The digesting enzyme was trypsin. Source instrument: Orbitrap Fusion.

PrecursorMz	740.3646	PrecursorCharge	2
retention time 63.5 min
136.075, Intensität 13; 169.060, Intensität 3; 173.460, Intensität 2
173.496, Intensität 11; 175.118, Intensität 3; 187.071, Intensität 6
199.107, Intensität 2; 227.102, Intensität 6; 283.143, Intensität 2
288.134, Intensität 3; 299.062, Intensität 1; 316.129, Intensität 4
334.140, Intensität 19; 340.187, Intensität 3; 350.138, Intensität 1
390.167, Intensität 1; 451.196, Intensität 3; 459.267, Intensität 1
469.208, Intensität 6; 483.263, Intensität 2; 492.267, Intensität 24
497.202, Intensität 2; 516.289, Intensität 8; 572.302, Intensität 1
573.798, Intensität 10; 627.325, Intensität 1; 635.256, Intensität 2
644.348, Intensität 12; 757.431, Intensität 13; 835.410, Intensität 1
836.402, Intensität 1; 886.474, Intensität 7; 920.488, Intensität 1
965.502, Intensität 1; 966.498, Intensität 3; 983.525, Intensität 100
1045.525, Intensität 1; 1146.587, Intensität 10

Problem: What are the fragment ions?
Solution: 175.118 is y1, 459.267 is y4, 516.289 is y5, 644.348 is y6, 757.431 is y7, 886.474 is y8, 983.525 is y9, 492.267 is y9^2+, 1146.587 is y10, 573.798 is y10^2+, 187.071 is b2, 334.140 is b3, 497.202 is b4, 627.325 is y6-NH3, 966.498 is y9-NH3, 483.263 is y9-H2O^2+, 169.060 is b2-H2O, 316.129 is b3-H2O, 469.208 is a4, 199.107 is internal PE-CO, 227.102 is internal PE, 340.187 is internal PEI, 390.167 is internal YPE, 136.075 is immonium Y

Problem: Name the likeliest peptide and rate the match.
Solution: EGFYPEIQGNVAR - 0.99

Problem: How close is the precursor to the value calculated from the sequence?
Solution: The m/z calculates to 740.3650, so the error is -0.5 ppm.

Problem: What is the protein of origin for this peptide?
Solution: Complement factor H (CFH, A0A8D0X6H7), residues 296 to 308 (shared; other genes: 23).

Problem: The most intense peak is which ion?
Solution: m/z 983.525 corresponds to y9, i.e. the last 9 residues (PEIQGNVAR), charge 1+.

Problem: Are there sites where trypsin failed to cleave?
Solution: No, none.